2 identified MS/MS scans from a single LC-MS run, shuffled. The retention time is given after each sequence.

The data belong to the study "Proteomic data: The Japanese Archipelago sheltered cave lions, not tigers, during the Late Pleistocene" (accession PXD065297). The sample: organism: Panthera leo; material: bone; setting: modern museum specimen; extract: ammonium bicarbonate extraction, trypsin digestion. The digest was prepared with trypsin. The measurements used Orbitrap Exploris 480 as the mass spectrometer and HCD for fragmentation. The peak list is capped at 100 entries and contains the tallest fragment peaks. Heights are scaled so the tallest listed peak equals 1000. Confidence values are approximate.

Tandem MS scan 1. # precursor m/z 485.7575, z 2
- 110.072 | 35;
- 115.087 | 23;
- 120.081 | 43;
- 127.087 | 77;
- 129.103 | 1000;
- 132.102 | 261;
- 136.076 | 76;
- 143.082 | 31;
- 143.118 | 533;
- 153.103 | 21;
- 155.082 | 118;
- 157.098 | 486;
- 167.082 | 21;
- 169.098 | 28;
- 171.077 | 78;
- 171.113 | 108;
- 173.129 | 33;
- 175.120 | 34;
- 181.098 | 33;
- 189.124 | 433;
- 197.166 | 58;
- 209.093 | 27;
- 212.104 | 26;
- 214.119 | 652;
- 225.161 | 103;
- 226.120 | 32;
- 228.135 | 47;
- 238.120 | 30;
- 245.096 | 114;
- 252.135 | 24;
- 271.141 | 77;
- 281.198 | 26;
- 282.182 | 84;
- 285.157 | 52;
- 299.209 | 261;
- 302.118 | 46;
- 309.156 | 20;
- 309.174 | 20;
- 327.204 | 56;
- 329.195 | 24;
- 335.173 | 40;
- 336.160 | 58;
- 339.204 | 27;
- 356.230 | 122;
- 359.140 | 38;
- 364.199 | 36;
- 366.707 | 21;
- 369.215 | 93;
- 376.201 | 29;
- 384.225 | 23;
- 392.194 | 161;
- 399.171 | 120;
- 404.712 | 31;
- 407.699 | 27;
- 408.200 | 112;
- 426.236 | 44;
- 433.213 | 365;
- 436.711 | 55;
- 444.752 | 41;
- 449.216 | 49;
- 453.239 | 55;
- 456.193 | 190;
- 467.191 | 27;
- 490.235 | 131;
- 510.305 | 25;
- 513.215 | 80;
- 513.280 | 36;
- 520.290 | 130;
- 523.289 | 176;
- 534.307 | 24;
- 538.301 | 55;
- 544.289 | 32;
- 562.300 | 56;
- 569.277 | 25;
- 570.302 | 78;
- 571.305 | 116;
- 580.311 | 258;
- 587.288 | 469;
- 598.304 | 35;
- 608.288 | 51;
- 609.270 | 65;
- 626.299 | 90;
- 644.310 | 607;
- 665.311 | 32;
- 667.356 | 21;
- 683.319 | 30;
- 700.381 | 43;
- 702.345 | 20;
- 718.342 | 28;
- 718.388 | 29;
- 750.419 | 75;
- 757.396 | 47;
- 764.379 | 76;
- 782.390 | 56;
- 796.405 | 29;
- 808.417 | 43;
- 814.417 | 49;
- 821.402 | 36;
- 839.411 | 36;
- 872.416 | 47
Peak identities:
  132.102 y1 +L
  189.124 y2 +G
  336.160 y3 +M(ox)
  433.213 y4 +P
  490.235 y5 +G
  587.288 y6 +P
  644.310 y7 +G
  757.396 y8 +L
  814.417 y9 +G
  157.098 b2 +GV
  214.119 b3 +G
  327.204 b4 +L
  384.225 b5 +G
  538.301 b7 +PG
  782.390 b9 +PM(ox)
  839.411 b10 +G
  171.113 y2-H2O
  369.215 y4-CH4SO
  426.236 y5-CH4SO
  523.289 y6-CH4SO
  580.311 y7-CH4SO
  750.419 y9-CH4SO
  520.290 b7-H2O
  718.388 b9-CH4SO
  764.379 b9-H2O
  821.402 b10-H2O
  129.103 a2
  299.209 a4
  356.230 a5
  510.305 a7
  127.087 internal GP-CO
  155.082 internal GP
  212.104 internal GPG
  228.135 internal GLG
  245.096 internal PM(ox)
  252.135 internal PGP
  302.118 internal GPM(ox)
  309.156 internal GPGP
  359.140 internal GPM(ox)G
  399.171 internal PGPM(ox)
  456.193 internal PGPM(ox)G
Interpretation: GVGLGPGPM(ox)GL, 0.90; or GVGLGPGP(ox)MGL, 0.10
The site of the modification is ambiguous.
Retention time: 40.9 min

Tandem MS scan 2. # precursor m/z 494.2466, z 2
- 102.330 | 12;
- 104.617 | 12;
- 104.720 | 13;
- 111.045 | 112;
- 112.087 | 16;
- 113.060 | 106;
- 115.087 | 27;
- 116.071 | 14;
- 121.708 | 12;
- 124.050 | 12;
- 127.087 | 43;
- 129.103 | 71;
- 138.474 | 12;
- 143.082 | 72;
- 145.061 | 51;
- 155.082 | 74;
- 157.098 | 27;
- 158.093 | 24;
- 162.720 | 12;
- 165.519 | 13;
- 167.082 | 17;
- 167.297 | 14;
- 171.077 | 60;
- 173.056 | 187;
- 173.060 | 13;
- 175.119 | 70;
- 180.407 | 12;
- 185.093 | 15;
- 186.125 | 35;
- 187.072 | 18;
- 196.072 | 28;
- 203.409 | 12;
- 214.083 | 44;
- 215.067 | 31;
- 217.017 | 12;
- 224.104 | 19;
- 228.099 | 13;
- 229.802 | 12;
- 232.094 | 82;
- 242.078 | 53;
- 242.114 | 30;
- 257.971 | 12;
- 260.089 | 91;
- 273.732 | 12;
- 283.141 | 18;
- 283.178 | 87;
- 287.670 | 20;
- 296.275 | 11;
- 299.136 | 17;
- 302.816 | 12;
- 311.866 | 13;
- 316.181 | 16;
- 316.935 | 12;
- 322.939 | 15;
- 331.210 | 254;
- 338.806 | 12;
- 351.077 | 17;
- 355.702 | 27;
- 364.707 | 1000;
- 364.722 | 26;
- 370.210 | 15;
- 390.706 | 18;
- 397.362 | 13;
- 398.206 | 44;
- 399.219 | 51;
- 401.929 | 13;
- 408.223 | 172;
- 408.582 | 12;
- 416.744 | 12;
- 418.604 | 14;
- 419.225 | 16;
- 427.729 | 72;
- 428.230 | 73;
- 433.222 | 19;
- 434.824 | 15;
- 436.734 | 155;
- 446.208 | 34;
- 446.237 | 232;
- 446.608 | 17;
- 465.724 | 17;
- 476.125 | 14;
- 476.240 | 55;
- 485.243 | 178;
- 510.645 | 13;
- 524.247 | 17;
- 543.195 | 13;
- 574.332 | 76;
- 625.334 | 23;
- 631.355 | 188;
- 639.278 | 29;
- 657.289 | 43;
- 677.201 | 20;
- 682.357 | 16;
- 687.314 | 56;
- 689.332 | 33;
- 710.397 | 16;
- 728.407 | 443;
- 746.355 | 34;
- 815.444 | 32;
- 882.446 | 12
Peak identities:
  175.119 y1 +R
  331.210 y3 +GV
  446.237 y4 +D
  574.332 y5 +K
  287.670 y5^2
  631.355 y6 +G
  316.181 y6^2
  728.407 y7 +P
  364.707 y7^2
  815.444 y8 +S
  408.223 y8^2
  436.734 y9^2 +G
  173.056 b2 +DG
  260.089 b3 +S
  657.289 b7
  158.093 y1-NH3
  428.230 y4-H2O
  710.397 y7-H2O
  355.702 y7-H2O^2
  399.219 y8-H2O^2
  427.729 y9-H2O^2
  242.078 b3-H2O
  524.247 b6-H2O
  639.278 b7-H2O
  145.061 a2
  232.094 a3
  485.243 precursor-H2O^2
  127.087 internal PG-CO
  129.103 internal GV-CO
  155.082 internal PG
  157.098 internal GV
  167.082 internal SP-H2O
  185.093 internal SP
  186.125 internal GK
  224.104 internal GSP-H2O
  242.114 internal GSP
  283.178 internal PGK
  299.136 internal GSPG
  370.210 internal SPGK
  398.206 internal PGKD
  112.087 immonium R-NH3
Interpretation: DGSPGKDGVR, 0.99
Retention time: 9.0 min